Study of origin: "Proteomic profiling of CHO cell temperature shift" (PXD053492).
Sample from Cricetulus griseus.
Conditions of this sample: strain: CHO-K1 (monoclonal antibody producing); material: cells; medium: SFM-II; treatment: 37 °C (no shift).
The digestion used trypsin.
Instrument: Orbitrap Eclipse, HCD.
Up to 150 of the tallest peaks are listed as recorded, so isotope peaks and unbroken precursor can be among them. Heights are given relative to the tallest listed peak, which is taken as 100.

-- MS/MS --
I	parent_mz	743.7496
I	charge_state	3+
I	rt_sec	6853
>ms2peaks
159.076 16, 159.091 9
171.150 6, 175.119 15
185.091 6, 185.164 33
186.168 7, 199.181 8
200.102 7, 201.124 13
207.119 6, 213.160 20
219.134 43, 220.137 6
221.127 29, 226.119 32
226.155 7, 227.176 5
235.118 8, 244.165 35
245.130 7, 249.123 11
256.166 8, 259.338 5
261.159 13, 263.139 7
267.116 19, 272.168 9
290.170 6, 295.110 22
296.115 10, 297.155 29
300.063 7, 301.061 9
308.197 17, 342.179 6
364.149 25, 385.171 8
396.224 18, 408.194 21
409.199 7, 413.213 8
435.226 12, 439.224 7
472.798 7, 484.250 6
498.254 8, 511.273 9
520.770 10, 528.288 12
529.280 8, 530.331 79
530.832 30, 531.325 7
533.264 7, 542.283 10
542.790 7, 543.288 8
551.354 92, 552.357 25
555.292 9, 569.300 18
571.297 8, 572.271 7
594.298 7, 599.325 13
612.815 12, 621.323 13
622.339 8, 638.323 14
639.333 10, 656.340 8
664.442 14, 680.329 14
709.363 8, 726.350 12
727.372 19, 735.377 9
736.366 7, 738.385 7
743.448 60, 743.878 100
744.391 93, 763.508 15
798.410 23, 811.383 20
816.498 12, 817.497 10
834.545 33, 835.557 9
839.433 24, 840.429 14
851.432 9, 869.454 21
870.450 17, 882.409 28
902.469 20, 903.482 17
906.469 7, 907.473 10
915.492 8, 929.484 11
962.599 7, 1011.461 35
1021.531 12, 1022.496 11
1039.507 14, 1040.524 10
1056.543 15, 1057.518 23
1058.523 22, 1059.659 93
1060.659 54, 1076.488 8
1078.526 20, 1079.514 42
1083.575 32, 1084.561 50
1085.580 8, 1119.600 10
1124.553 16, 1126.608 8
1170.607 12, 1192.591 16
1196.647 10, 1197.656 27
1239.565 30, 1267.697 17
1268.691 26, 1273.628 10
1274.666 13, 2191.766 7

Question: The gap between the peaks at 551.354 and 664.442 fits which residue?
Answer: The two peaks differ by 113.088; this matches leucine or isoleucine (L/I), residue mass 113.084.

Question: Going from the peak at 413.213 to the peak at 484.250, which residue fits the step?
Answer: Here the gap is 71.037, a match for alanine (A) with its residue mass of 71.037.

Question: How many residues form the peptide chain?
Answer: 24 residues.

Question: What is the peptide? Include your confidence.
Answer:
#1 AAAQAAATAAAMGIPQAVLPPLPK [99%]

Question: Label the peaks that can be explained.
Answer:
1059.659  y10
551.354  y5
530.331  y10++
1060.659  y10 iso1
244.165  y2
834.545  y8
530.832  y10++ iso1
297.155  PQA internal
552.357  y5 iso1
1057.518  b13
798.410  b10
1058.523  b13 iso1
869.454  b11
727.372  b9
396.224  GIPQ internal
870.450  b11 iso1
308.197  LPP internal
763.508  y7
664.442  y6
638.323  b8-H2O
1039.507  b13-H2O
1170.607  b14
639.333  b8-H2O iso1
851.432  b11-H2O
555.292  b7
656.340  b8
709.363  b9-H2O
413.213  b5
226.155  y2-H2O
962.599  y9
342.179  b4
484.250  b6

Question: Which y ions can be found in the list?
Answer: y2, y5, y6, y7, y8, y9 and y10.

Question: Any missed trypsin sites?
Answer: No.

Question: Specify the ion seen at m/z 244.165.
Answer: mz=244.165; ion=y2; description=the last 2 residues (PK), charge 1+

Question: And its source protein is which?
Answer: Muscleblind-like protein 1 isoform X3 (Mbnl1, A0A9J7F0V1), residues 294 to 317.